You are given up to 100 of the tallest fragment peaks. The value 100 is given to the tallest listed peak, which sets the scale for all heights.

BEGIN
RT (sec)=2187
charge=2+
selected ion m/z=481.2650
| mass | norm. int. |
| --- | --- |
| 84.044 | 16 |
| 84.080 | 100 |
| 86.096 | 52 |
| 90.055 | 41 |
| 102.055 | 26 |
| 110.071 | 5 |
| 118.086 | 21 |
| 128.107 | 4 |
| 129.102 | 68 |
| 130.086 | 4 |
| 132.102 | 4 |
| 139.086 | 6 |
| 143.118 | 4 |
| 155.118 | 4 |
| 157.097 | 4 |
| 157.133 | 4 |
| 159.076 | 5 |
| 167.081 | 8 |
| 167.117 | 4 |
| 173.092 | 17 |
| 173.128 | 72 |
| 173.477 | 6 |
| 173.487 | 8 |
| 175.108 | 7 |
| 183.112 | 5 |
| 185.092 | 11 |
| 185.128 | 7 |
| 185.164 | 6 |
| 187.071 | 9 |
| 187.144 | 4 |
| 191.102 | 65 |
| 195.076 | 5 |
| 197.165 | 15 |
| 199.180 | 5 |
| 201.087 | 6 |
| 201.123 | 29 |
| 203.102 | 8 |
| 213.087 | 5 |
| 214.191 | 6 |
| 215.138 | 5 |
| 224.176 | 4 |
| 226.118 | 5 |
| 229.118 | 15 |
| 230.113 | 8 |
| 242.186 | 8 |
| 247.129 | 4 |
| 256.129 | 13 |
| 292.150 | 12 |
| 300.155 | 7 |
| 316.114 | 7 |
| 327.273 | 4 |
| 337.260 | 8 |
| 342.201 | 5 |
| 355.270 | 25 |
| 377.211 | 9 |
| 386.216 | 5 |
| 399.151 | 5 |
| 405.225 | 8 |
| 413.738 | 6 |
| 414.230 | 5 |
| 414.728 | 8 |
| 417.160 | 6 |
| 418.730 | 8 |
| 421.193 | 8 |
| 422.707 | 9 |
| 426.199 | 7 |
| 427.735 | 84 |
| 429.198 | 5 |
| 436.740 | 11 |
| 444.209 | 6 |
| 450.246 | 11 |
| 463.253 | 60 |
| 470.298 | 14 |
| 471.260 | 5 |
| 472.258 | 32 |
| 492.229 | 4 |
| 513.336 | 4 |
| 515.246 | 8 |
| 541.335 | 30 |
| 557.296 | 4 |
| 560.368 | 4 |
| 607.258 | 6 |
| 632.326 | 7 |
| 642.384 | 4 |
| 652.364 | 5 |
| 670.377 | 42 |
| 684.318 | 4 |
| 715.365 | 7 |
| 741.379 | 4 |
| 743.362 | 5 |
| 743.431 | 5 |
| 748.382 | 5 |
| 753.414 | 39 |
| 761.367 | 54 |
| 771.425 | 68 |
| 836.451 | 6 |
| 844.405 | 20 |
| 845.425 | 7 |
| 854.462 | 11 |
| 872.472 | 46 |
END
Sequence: KLIDAETTA
Posterior probability: 99%
Other possibilities: none found
PTMs: none; Formula: C41H72N10O16; Calculated monoisotopic mass: 960.5128 Da; Intensity explained: 59%; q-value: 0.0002; Organism: Homo sapiens; Precursor neutral mass: 960.515 Da; Order taken from the database: K1-L2
Interpreted peaks:
* 90.06 = y1
* 191.10 = y2
* 292.15 = y3
* 421.19 = y4
* 492.23 = y5
* 607.26 = y6
* 242.19 = b2
* 355.27 = b3
* 470.30 = b4
* 541.34 = b5
* 670.38 = b6
* 771.43 = b7
* 386.22 = b7^2
* 872.47 = b8
* 436.74 = b8^2
* 173.09 = y2-H2O
* 224.18 = b2-H2O
* 337.26 = b3-H2O
* 652.36 = b6-H2O
* 753.41 = b7-H2O
* 377.21 = b7-H2O^2
* 854.46 = b8-H2O
* 427.74 = b8-H2O^2
* 214.19 = a2
* 327.27 = a3
* 513.34 = a5
* 642.38 = a6
* 743.43 = a7
* 472.26 = p-H2O^2
* 159.08 = int(DA-CO)
* 175.11 = int(TT-CO)
* 185.09 = int(TT-H2O)
* 187.07 = int(DA)
* 201.09 = int(AE)
* 203.10 = int(TT)
* 229.12 = int(ID)
* 300.16 = int(IDA)
* 316.11 = int(DAE)
* 342.20 = int(LID)
* 417.16 = int(DAET)
* 429.20 = int(IDAE)
* 84.04 = imm E-H2O
* 84.08 = imm K-NH3
* 86.10 = imm L/I
* 102.06 = imm E
Further peaks fit a co-eluting peptide: SLEDKAAEV (2+), giving y1 118.09, b2 201.12, y2 247.13, y6 632.33, b7 715.37, y7 761.37, b8 844.41

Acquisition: The material is from Homo sapiens. HLA-I complexes from SK-N-MC/HLA-A*02:01 cells were immunoprecipitated (bb7.2 then w6/32) and acid-eluted. Peptides were fractionated on monolithic C18 RP-HPLC into pools, then analysed label-free on an Orbitrap Fusion. Conditions of this sample: run type: fraction series; strain: SK-N-MC expressing HLA-A*02:01; material: cells; health: Ewing sarcoma; treatment: interferon gamma; dose: 100 IU/mL; time: 24 h; extract: HLA class I peptides (bb7.2 immunoprecipitation); fraction: 1. Enzyme: none (no digestion step). Instrument: Orbitrap Fusion (fragmentation by HCD).